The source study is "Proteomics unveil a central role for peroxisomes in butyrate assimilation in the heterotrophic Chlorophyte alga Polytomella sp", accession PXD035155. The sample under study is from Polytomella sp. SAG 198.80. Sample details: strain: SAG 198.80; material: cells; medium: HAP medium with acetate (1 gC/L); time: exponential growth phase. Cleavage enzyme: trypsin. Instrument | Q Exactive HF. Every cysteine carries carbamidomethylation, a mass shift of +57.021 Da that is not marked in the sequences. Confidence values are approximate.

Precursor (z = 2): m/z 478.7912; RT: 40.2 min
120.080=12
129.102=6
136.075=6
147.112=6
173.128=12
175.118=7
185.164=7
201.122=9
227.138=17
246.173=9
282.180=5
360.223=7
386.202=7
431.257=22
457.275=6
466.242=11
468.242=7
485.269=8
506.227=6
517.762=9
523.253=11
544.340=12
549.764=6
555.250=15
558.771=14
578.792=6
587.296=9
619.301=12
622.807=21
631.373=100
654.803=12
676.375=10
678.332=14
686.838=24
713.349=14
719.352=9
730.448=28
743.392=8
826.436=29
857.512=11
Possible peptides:
1. [Acetyl]-ALVSIANVK (confident, 99%)
Formula: C43H77N11O13 | Theoretical neutral mass: 955.5702 Da | Precursor error: -2.5 ppm | Intensity explained: 38% | Bond coverage: 6 of 8 | From protein: Endonuclease/exonuclease/phosphatase domain-containing protein (PPAR00522_LOCUS5832, A0A7S0UU93) | Neutral mass: 955.568 Da | Residues the ladder does not order: A1-L2, N7-V8
Peak assignments: y1 (147.112); y3 (360.223); y4 (431.257); y5 (544.340); y6 (631.373); y7 (730.448); b2 (227.138); y1-H2O (129.102); internal SIAN (386.202)